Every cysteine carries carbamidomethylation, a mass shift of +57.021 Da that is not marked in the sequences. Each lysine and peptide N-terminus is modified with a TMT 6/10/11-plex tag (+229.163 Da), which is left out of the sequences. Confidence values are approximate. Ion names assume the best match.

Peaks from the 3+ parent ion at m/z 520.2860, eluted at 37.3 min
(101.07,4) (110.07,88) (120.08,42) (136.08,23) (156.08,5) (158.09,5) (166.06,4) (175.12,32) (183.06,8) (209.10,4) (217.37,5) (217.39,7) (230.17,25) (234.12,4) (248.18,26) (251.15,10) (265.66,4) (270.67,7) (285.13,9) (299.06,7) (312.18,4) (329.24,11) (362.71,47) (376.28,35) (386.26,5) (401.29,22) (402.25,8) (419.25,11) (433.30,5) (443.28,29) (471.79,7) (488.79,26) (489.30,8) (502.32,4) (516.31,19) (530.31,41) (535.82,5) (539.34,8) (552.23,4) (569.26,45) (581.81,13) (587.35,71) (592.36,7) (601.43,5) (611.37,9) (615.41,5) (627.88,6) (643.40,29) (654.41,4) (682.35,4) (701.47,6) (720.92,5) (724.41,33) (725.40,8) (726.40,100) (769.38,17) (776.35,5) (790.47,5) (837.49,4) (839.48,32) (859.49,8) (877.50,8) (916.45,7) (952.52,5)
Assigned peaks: {"101.07": "immonium Q", "110.07": "immonium H", "120.08": "immonium F", "158.09": "y1-NH3", "175.12": "y1", "230.17": "cleaved tag", "285.13": "y4(2+)", "312.18": "y2", "402.25": "b2", "502.32": "a3", "530.31": "b3", "552.23": "y4-NH3", "569.26": "y4", "643.40": "b4", "682.35": "y5", "769.38": "y6", "790.47": "b5", "859.49": "b6-H2O", "877.50": "b6", "916.45": "y7"}
Putative peptide: TAQLFSLPCHR (0.99)
Chemical formula: C66[13C]4H112N19[15N]O18S; Theoretical neutral mass: 1557.8289 Da; Explained intensity: 37%; Bond coverage: 8 of 10; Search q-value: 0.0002; Precursor neutral mass: 1557.836 Da; Order not shown by the fragments: T1-A2, P8-C9

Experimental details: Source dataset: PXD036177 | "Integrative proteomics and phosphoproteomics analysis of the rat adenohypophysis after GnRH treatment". The biological material was derived from Rattus norvegicus. The enzyme used for digestion was trypsin. The instrument was Q Exactive HF, and the fragmentation method was HCD.